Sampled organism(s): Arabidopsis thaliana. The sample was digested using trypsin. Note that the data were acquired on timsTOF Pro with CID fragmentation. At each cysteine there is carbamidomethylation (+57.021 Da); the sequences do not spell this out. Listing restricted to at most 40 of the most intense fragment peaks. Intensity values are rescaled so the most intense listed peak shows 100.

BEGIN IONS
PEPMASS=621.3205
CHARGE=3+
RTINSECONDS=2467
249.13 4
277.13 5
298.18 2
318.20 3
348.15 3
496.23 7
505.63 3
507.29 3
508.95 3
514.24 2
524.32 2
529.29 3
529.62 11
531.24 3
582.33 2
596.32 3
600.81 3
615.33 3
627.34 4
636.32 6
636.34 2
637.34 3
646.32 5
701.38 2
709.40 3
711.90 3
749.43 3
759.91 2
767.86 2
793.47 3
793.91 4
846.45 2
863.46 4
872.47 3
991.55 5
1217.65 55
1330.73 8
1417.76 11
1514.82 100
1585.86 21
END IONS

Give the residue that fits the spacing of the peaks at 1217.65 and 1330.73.
The gap comes to 113.08. The residue that fits is leucine or isoleucine (L/I), residue mass 113.08.

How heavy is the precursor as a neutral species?
Multiplying (m/z − 1.00728) by 3 gives a neutral mass of 1860.940 Da.

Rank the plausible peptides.
EFAPSIPEKNISCLTR, 0.99

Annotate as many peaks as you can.
277.13 = b2; 298.18 = internal PSI; 514.24 = b5-18; 529.29 = y14^3; 600.81 = y10-17^2; 615.33 = parent-18^3; 636.32 = y5; 793.91 = b14^2; 863.46 = y7; 991.55 = y8; 1217.65 = y10; 1330.73 = y11; 1417.76 = y12; 1514.82 = y13; 1585.86 = y14